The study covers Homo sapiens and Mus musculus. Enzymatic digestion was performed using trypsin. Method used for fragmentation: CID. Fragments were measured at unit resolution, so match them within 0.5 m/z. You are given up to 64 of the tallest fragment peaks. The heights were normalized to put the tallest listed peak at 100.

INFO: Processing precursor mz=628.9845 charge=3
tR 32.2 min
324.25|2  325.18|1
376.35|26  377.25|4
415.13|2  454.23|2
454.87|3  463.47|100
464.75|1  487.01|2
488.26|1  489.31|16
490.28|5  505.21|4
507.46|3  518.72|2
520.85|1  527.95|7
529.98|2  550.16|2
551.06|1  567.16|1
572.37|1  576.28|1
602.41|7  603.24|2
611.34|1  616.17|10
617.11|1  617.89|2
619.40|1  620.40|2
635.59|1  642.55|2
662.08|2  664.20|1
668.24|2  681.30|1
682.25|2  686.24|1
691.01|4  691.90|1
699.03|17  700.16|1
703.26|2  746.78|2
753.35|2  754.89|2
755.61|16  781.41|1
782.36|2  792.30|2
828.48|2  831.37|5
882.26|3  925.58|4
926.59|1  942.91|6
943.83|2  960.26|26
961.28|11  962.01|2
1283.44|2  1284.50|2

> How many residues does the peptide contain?
14 residues long.

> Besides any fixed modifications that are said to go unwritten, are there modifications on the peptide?
Yes, namely a TMT 6/10/11-plex tag on K14.

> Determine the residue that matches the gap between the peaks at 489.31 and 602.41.
Delta = 113.10; match: leucine or isoleucine (L/I) (residue mass 113.08).

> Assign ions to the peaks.
y1+ (376.35) | y1+ iso1 (377.25) | y6++ (463.47) | b4+ (487.01) | y2+ (489.31) | y2+ iso1 (490.28) | y7++ (527.95) | y3+ (602.41) | y3+ iso1 (603.24) | b5+ (616.17) | b5+ iso1 (617.11) | y10-H2O++ (691.01) | b12++ (699.03) | b13++ or y11-H2O++ (755.61) | b7+ (831.37) | y6+ (925.58) | y6+ iso1 (926.59) | b8+ (960.26) | b8+ iso1 (961.28) | b11+ (1283.44)

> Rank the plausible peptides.
#1 NQDEESQEPPELLK(+229.16), probability 99%

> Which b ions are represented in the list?
b4, b5, b7, b8, b11 and b12.

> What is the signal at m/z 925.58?
The annotation at m/z 925.58 is y6+, which stands for the last 6 residues (PPELLK), charge 1+.